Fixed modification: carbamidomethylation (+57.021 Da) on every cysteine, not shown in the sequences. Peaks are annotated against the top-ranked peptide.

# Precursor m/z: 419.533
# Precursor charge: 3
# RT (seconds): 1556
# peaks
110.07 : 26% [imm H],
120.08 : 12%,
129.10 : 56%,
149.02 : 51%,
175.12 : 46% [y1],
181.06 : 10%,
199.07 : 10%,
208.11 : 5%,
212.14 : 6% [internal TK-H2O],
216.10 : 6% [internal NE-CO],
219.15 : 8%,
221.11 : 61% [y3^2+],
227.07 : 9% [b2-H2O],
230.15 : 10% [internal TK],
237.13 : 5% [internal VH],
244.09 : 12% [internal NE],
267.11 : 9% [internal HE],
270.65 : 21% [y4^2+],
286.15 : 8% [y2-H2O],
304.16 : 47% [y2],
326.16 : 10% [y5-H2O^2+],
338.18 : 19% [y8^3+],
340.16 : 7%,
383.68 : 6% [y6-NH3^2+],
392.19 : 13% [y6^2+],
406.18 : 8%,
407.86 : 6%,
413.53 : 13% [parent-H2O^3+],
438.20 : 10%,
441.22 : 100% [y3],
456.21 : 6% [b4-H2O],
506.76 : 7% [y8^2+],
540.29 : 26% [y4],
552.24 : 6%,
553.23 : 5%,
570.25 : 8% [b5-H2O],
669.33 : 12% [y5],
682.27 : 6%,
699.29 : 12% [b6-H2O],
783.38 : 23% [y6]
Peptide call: EDTKNEVHER (0.99)
Modifications: none | Calculated monoisotopic mass: 1255.5793 Da | Share of listed intensity explained: 72% | Cleavages seen: 7 of 9 | Source protein: Carbonyl reductase [NADPH] 3 (CBR3, O75828) | Residues: 177-186 | Taxon: Homo sapiens | Observed mass: 1255.577 Da | Residues whose order the peaks leave open: E1-D2, T3-K4

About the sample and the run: Sample organism: Homo sapiens. The spectra were recorded with HCD fragmentation.